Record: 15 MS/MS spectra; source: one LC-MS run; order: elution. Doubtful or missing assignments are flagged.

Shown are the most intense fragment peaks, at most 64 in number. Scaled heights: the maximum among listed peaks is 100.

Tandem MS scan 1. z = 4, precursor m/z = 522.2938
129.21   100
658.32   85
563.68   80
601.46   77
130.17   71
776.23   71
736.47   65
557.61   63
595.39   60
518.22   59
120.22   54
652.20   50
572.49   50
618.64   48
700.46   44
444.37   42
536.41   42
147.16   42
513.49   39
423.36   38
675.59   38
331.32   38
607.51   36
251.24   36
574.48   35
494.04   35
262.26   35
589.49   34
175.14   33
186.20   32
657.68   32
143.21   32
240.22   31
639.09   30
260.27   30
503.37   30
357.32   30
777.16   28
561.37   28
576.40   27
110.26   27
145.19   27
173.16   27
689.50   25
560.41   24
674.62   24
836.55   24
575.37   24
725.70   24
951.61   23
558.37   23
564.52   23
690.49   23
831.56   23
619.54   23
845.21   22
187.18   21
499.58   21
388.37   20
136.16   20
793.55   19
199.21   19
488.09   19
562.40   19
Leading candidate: NGIIHTTIGKVDFDADKLK picked at isotope +1
Reliability: likely
Next best: N[+0.9840]GIIHTTIGKVDFDADKLK [long shot]
Deamidation and a 13C precursor both add about 1 Da.
Annotated peaks for the first candidate: 147.16: y1 +K | 260.27: y2 +L | 388.37: y3 +K | 503.37: y4 +D | 574.48: y5 +A | 689.50: y6 +D | 836.55: y7 +F | 951.61: y8 +D | 618.64: y11++ +GKV | 725.70: y13++ +TI | 776.23: y14++ +T | 563.68: y15+++ +H | 639.09: y17+++ +II | 110.26: immonium H | 120.22: immonium F

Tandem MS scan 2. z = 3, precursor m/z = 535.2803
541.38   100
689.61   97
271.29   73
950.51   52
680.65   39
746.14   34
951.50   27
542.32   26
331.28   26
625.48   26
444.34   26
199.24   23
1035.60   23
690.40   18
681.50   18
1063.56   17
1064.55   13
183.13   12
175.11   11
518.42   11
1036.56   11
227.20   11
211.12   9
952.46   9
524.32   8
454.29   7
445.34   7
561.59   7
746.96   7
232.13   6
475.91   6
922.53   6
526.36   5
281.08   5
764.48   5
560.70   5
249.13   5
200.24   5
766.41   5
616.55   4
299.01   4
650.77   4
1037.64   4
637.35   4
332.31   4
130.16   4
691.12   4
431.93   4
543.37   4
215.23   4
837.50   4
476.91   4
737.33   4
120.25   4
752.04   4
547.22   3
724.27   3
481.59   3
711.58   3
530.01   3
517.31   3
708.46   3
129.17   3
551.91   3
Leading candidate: LLQEEEEGLPLVGR + a sodium ion in place of a proton (+21.982 Da) (site open)
Reliability: very likely
Annotated peaks: 175.11: y1 +R | 232.13: y2 +G | 331.28: y3 +V | 444.34: y4 +L | 541.38: y5 +P | 271.29: y5++ | 711.58: y7 +GL | 625.48: y11++ | 689.61: y12++ +Q | 746.14: y13++ +L | 227.20: b2 +LL | 764.48: b6 | 950.51: b8 +EG | 475.91: b8++ | 1063.56: b9 +L | 215.23: y2-NH3 | 524.32: y5-NH3 | 199.24: a2 | 445.34: y4 13C | 542.32: y5 13C | 951.50: b8 13C | 1064.55: b9 13C

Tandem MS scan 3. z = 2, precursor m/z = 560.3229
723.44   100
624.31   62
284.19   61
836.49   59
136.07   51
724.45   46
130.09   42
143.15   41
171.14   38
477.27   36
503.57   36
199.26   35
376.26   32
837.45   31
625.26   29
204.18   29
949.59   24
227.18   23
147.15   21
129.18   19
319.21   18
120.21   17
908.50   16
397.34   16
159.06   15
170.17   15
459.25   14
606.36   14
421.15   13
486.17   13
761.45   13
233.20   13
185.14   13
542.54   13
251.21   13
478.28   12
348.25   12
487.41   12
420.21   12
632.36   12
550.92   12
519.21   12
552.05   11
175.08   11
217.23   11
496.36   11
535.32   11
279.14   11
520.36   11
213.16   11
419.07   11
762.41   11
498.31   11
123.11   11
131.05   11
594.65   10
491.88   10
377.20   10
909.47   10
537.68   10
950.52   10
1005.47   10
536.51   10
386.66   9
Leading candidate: GIIIVFTGN[+0.9840]GK
Reliability: very likely
Annotated peaks: 147.15: y1 +K | 204.18: y2 +G | 319.21: y3 +N[+0.9840] | 376.26: y4 +G | 477.27: y5 +T | 624.31: y6 +F | 723.44: y7 +V | 836.49: y8 +I | 949.59: y9 +I | 171.14: b2 +GI | 284.19: b3 +I | 397.34: b4 +I | 496.36: b5 +V | 129.18: y1-H2O | 130.09: y1-NH3 | 459.25: y5-H2O | 606.36: y6-H2O | 143.15: a2 | 120.21: immonium F | 377.20: y4 13C | 478.28: y5 13C | 625.26: y6 13C | 724.45: y7 13C | 837.45: y8 13C | 950.52: y9 13C

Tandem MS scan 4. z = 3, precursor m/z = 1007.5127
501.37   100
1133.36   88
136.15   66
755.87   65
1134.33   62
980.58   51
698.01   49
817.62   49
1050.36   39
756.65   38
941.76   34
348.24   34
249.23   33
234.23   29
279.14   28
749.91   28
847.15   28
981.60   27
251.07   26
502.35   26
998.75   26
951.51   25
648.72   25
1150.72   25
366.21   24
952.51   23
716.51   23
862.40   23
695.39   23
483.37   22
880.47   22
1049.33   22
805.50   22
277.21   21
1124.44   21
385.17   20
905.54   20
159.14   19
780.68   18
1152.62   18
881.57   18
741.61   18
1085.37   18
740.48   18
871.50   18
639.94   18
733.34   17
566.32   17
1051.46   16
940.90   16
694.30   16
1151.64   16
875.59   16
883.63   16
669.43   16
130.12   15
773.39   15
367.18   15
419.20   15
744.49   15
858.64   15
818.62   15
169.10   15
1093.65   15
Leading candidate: YIVEVVN[+0.9840]HNLNVSSTAEGLYTSQPGISK
Reliability: long shot
Next best: YIVEVVNHNLN[+0.9840]VSSTAEGLYTSQPGISK [long shot]; YIVEVVNHN[+0.9840]LNVSSTAEGLYTSQPGISK [long shot]; YIVEVVNHNLNVSSTAEGLYTSQPGISK picked at isotope +1 [long shot]
Annotated peaks for the first candidate: 234.23: y2 +SK | 501.37: y5 +PGI | 716.51: y7 +SQ | 817.62: y8 +T | 980.58: y9 +Y | 1093.65: y10 +L | 1150.72: y11 +G | 277.21: b2 +YI | 871.50: b16++ | 130.12: y1-NH3 | 483.37: y5-H2O | 249.23: a2 | 348.24: a3 | 136.15: immonium Y | 502.35: y5 13C | 818.62: y8 13C | 981.60: y9 13C | 1151.64: y11 13C

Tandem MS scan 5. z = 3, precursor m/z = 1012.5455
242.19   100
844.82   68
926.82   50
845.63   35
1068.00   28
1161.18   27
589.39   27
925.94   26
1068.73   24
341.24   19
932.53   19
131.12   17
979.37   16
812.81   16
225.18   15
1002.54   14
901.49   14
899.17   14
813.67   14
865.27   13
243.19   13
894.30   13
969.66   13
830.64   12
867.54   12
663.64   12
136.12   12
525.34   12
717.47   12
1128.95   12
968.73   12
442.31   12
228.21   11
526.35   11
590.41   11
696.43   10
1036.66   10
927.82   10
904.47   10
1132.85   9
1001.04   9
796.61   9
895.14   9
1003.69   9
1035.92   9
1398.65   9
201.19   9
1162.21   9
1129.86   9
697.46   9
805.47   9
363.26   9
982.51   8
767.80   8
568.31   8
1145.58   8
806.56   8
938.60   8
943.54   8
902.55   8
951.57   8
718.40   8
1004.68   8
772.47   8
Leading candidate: unknown

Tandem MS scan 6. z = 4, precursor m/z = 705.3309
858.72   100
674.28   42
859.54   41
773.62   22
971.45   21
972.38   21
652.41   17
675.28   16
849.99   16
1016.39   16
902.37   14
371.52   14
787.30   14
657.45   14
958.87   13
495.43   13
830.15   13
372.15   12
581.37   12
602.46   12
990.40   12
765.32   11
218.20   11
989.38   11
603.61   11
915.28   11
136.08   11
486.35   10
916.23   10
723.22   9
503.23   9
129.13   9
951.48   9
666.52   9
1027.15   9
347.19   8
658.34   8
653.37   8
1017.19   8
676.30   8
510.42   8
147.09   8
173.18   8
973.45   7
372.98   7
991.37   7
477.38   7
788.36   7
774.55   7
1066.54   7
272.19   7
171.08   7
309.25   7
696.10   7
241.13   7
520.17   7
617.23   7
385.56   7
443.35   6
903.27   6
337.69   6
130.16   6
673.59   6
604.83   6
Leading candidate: HCMMNGLDSIGLTLQHDDAIAAYEAK picked at isotope +1
Reliability: very likely
Annotated peaks: 147.09: y1 +K | 218.20: y2 +A | 347.19: y3 +E | 510.42: y4 +Y | 581.37: y5 +A | 652.41: y6 +A | 765.32: y7 +I | 951.48: y9 +DA | 1066.54: y10 +D | 602.46: y11++ +H | 666.52: y12++ +Q | 723.22: y13++ +L | 773.62: y14++ +T | 830.15: y15++ +L | 858.72: y16++ +G | 915.28: y17++ +I | 958.87: y18++ +S | 1016.39: y19++ +D | 241.13: b2 +HC | 372.15: b3 +M | 503.23: b4 +M | 617.23: b5 +N | 309.25: b5++ | 674.28: b6 +G | 337.69: b6++ | 787.30: b7 +L | 902.37: b8 +D | 989.38: b9 +S | 495.43: b9++ | 1027.15: b19++ | 129.13: y1-H2O | 971.45: b9-H2O | 136.08: immonium Y | 653.37: y6 13C | 675.28: b6 13C | 788.36: b7 13C | 903.27: b8 13C

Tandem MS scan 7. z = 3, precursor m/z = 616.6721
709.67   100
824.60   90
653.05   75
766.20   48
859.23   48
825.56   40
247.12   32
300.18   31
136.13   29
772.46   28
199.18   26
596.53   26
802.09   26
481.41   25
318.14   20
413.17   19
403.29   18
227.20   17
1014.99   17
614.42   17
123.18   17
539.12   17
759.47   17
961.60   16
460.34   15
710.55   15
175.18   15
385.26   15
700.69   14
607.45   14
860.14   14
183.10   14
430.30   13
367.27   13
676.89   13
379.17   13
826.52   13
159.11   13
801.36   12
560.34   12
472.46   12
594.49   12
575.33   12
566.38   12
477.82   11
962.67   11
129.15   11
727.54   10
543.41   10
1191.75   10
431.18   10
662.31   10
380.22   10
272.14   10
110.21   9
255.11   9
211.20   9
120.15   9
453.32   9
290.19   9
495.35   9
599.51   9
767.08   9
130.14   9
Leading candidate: MN[+0.9840]AIIIDDHPLAIAAIR
Reliability: near certain
Annotated peaks: 175.18: y1 +R | 430.30: y4 +AAI | 543.41: y5 +I | 614.42: y6 +A | 727.54: y7 +L | 824.60: y8 +P | 961.60: y9 +H | 481.41: y9++ | 539.12: y10++ +D | 1191.75: y11 +D | 596.53: y11++ | 653.05: y12++ +I | 709.67: y13++ +I | 766.20: y14++ +I | 801.36: y15++ +A | 859.23: y16++ +N[+0.9840] | 247.12: b2 +MN[+0.9840] | 318.14: b3 +A | 772.46: b7 | 300.18: b3-H2O | 290.19: a3 | 413.17: b4-H2O or y8++ | 110.21: immonium H | 825.56: y8 13C | 962.67: y9 13C

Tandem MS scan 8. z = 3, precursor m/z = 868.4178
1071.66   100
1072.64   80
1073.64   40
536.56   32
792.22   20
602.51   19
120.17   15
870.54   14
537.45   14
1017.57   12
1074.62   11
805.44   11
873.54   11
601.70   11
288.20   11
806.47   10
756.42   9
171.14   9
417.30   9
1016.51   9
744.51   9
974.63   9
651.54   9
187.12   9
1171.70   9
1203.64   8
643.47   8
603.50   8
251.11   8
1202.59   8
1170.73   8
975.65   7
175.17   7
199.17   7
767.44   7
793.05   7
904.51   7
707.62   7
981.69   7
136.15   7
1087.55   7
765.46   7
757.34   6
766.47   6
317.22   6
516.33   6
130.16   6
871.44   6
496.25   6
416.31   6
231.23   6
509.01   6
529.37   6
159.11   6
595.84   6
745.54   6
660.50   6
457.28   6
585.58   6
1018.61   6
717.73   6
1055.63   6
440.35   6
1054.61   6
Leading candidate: LHN[+0.9840]M[+15.9949]EDLFGEVMVPTEEVVEIR
Reliability: very likely
Annotated peaks: 175.17: y1 +R | 288.20: y2 +I | 417.30: y3 +E | 516.33: y4 +V | 744.51: y6 +EV | 873.54: y7 +E | 974.63: y8 +T | 1071.66: y9 +P | 536.56: y9++ | 1170.73: y10 +V | 651.54: y11++ +M | 765.46: y13++ +EV | 981.69: y17++ | 251.11: b2 +LH | 870.54: b7 | 1017.57: b8 +F | 1203.64: b10 +GE | 602.51: b10++ | 1054.61: y9-NH3 | 496.25: b4-NH3 | 120.17: immonium F | 871.44: b7 13C | 1018.61: b8 13C | 1072.64: y9 13C

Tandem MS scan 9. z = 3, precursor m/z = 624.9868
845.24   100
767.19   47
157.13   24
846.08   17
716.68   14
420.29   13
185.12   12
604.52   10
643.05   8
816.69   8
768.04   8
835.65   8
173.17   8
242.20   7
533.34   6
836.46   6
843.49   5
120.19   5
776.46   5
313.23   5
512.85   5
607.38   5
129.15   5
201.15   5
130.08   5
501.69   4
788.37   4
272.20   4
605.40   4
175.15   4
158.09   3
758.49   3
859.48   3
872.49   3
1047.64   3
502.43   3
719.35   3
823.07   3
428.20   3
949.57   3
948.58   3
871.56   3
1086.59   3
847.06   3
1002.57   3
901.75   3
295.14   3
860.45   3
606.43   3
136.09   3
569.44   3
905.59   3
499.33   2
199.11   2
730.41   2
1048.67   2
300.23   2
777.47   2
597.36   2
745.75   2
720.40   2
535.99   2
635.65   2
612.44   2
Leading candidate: unassigned

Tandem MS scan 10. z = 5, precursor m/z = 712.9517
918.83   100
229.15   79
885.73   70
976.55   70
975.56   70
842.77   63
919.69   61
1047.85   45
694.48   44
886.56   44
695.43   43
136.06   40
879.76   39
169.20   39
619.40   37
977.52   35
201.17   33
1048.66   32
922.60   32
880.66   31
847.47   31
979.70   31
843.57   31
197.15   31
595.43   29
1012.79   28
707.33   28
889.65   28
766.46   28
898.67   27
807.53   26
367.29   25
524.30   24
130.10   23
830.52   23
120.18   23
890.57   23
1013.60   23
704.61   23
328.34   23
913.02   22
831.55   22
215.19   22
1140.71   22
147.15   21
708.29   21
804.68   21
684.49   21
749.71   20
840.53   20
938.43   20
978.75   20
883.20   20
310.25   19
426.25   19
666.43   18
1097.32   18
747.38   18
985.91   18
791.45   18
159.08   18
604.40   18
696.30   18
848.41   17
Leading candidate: VEVPVLGIVENMSVHICSNCGHHEPIFGTGGAEK picked at isotope +1
Reliability: very likely
Annotated peaks: 147.15: y1 +K | 619.40: y7 | 766.46: y8 +F | 976.55: y10 +PI | 922.60: y18++ | 1047.85: y20++ +HI | 1097.32: y21++ +V | 1140.71: y22++ +S | 804.68: y23+++ +M | 842.77: y24+++ +N | 885.73: y25+++ +E | 918.83: y26+++ +V | 229.15: b2 +VE | 328.34: b3 +V | 524.30: b5 +PV | 694.48: b7 +LG | 807.53: b8 +I | 130.10: y1-NH3 | 201.17: a2 | 666.43: a7 | 310.25: b3-H2O or y7++ | 120.18: immonium F | 977.52: y10 13C

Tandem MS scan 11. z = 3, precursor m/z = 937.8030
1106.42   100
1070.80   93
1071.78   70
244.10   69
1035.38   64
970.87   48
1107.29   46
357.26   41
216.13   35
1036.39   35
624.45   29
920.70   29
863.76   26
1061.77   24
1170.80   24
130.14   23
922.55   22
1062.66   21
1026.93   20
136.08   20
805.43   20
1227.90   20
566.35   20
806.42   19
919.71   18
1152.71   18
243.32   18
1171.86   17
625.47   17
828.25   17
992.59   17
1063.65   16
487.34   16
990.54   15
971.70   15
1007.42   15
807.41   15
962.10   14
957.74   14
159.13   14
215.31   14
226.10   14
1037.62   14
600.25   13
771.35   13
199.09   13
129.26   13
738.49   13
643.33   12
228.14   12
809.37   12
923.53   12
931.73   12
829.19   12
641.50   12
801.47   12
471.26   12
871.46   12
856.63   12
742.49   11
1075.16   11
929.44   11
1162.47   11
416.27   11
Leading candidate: NELNEAAETLAN[+0.9840]FLKDDANIHAIQR
Reliability: likely
Next best: NELNEAAETLANFLKDDAN[+0.9840]IHAIQR [long shot]
The doubt is over which residue is modified.
Annotated peaks for the first candidate: 416.27: y3 +IQR | 487.34: y4 +A | 624.45: y5 +H | 922.55: y8 +ANI | 1152.71: y10 +DD | 771.35: y13++ +FLK | 920.70: y16++ +LAN[+0.9840] | 970.87: y17++ +T | 1035.38: y18++ +E | 1070.80: y19++ +A | 1106.42: y20++ +A | 244.10: b2 +NE | 357.26: b3 +L | 471.26: b4 +N | 600.25: b5 +E | 742.49: b7 +AA | 871.46: b8 +E | 226.10: b2-H2O | 216.13: a2 | 643.33: a6 | 923.53: y8 13C

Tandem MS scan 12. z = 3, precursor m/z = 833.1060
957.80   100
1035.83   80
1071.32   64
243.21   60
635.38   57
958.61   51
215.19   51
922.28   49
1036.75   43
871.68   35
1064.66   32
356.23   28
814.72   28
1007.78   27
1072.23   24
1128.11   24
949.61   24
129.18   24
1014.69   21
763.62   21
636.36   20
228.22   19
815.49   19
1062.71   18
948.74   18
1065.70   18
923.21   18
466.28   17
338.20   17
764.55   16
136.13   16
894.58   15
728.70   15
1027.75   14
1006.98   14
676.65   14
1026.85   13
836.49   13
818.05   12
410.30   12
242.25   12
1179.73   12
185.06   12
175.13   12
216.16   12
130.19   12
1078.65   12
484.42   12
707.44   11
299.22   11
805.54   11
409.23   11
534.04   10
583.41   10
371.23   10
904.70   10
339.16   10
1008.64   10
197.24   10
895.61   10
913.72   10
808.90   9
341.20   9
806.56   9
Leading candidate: ELLAGVATN[+0.9840]TAYLDGLMKPYLSR
Reliability: toss-up
Next best: ELLAGVATNTAYLDGLMKPYLSR picked at isotope +1 [long shot]
Deamidation and a 13C precursor both add about 1 Da.
Annotated peaks for the first candidate: 175.13: y1 +R | 635.38: y5 | 763.62: y6 +K | 894.58: y7 +M | 1064.66: y9 +GL | 1179.73: y10 +D | 728.70: y12++ +YL | 814.72: y14++ +TA | 871.68: y15++ +N[+0.9840] | 922.28: y16++ +T | 957.80: y17++ +A | 1007.78: y18++ +V | 1035.83: y19++ +G | 1071.32: y20++ +A | 1128.11: y21++ +L | 243.21: b2 +EL | 356.23: b3 +L | 484.42: b5 +AG | 583.41: b6 +V | 466.28: b5-H2O | 215.19: a2 | 136.13: immonium Y | 636.36: y5 13C | 895.61: y7 13C | 1065.70: y9 13C

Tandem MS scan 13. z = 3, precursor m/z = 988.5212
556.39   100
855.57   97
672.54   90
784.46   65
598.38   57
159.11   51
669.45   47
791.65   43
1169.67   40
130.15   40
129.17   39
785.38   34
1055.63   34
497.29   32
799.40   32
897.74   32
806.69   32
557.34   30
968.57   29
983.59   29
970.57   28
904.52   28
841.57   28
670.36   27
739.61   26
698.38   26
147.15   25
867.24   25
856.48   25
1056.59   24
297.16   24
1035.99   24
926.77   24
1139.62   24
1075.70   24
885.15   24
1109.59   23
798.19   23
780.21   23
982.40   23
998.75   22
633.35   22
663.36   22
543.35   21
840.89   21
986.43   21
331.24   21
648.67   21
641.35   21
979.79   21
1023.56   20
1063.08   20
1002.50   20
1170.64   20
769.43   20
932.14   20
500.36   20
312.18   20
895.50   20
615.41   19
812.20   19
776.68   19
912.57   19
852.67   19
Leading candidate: TGKPITPEAENAADWVLNSLADLPQAIK picked at isotope +1
Reliability: toss-up
Next best: TGKPITPEAEN[+0.9840]AADWVLNSLADLPQAIK [long shot]
Deamidation and a 13C precursor both add about 1 Da.
Annotated peaks for the first candidate: 147.15: y1 +K | 331.24: y3 +AI | 556.39: y5 +PQ | 669.45: y6 +L | 784.46: y7 +D | 855.57: y8 +A | 968.57: y9 +L | 1055.63: y10 +S | 1169.67: y11 +N | 497.29: b5 | 598.38: b6 +T | 895.50: b9 +PEA | 698.38: b14++ | 791.65: b15++ +W | 840.89: b16++ +V | 897.74: b17++ +L | 129.17: y1-H2O | 130.15: y1-NH3 | 982.40: prec-H2O+++ | 557.34: y5 13C | 785.38: y7 13C | 856.48: y8 13C | 1056.59: y10 13C | 1170.64: y11 13C

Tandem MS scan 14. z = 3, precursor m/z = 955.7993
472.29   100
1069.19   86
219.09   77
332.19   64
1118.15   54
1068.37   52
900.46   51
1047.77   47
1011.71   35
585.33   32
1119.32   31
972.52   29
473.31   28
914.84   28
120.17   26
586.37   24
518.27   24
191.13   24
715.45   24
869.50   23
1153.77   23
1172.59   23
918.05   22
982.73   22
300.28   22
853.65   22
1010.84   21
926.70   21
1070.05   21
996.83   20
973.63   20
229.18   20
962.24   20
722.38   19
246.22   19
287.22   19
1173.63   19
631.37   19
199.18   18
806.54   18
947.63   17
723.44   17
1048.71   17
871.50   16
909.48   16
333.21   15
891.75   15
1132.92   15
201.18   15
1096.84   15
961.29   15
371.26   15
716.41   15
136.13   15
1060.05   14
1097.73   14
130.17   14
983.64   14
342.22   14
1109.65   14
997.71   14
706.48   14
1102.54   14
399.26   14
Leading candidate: FAIIDAVN[+0.9840]GEEYLSGLAECFHLPEAR
Reliability: likely
Annotated peaks: 246.22: y2 +AR | 472.29: y4 +PE | 585.33: y5 +L | 722.38: y6 +H | 869.50: y7 +F | 972.52: y8 +C | 1172.59: y10 +AE | 715.45: y13++ +SGL | 853.65: y15++ +YL | 918.05: y16++ +E | 982.73: y17++ +E | 1068.37: y19++ +N[+0.9840]G | 1118.15: y20++ +V | 1153.77: y21++ +A | 219.09: b2 +FA | 332.19: b3 +I | 631.37: b6 +IDA | 947.63: b18++ | 229.18: y2-NH3 | 201.18: b2-H2O | 191.13: a2 | 136.13: immonium Y | 473.31: y4 13C | 973.63: y8 13C | 1173.63: y10 13C

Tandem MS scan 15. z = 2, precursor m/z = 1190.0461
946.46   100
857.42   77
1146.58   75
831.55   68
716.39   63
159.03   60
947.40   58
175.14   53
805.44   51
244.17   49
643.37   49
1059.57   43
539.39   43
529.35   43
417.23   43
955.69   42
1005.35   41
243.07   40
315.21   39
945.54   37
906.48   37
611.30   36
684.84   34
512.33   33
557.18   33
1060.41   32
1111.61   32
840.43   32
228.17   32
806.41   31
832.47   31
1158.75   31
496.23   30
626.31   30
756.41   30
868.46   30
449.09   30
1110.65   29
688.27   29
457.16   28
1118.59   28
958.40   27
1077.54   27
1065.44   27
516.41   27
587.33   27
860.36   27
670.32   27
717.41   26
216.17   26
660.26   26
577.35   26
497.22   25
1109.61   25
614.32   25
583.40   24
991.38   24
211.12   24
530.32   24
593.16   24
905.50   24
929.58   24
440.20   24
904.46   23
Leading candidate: ELAGWMCDVLDSIN[+0.9840]DEAVIER
Reliability: very likely
Annotated peaks: 175.14: y1 +R | 417.23: y3 +IE | 516.41: y4 +V | 587.33: y5 +A | 716.39: y6 +E | 831.55: y7 +D | 946.46: y8 +N[+0.9840] | 1059.57: y9 +I | 1146.58: y10 +S | 243.07: b2 +EL | 557.18: b5 +AGW | 688.27: b6 +M | 906.48: b8 +CD | 1005.35: b9 +V | 1118.59: b10 +L | 670.32: b6-H2O | 660.26: a6 | 159.03: immonium W | 717.41: y6 13C | 832.47: y7 13C | 947.40: y8 13C | 1060.41: y9 13C

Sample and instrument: Digestion protease: trypsin. Data were collected with HCD fragmentation on Orbitrap Fusion. Low-resolution MS/MS; allow 0.5 m/z on fragment masses.